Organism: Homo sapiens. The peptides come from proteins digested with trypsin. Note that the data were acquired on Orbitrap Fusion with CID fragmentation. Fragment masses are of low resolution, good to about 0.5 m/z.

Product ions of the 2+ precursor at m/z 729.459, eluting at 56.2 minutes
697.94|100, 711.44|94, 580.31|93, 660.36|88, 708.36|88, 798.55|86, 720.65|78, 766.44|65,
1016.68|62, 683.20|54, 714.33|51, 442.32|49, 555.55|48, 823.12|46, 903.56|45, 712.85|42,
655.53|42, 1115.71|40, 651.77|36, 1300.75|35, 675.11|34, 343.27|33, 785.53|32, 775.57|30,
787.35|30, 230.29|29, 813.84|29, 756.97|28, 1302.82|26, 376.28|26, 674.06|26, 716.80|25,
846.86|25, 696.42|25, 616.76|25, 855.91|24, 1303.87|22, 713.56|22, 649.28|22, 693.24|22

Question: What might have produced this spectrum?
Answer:
1) [+229.1629]-LVIQDK[+42.0106]NK[+229.1629] (confidence 0.99)

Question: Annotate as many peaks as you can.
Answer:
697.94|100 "unassigned", 711.44|94 "unassigned", 580.31|93 "unassigned", 660.36|88 "y3", 708.36|88 "unassigned", 798.55|86 "b5", 720.65|78 "p-H2O 2+", 766.44|65 "unassigned",
1016.68|62 "y6", 683.20|54 "unassigned", 714.33|51 "unassigned", 442.32|49 "b2", 555.55|48 "b3", 823.12|46 "unassigned", 903.56|45 "y5", 712.85|42 "unassigned",
655.53|42 "unassigned", 1115.71|40 "y7", 651.77|36 "unassigned", 1300.75|35 "unassigned", 675.11|34 "unassigned", 343.27|33 "b1", 785.53|32 "unassigned", 775.57|30 "y4",
787.35|30 "unassigned", 230.29|29 "unassigned", 813.84|29 "unassigned", 756.97|28 "unassigned", 1302.82|26 "unassigned", 376.28|26 "y1", 674.06|26 "unassigned", 716.80|25 "unassigned",
846.86|25 "unassigned", 696.42|25 "unassigned", 616.76|25 "unassigned", 855.91|24 "unassigned", 1303.87|22 "unassigned", 713.56|22 "unassigned", 649.28|22 "unassigned", 693.24|22 "unassigned"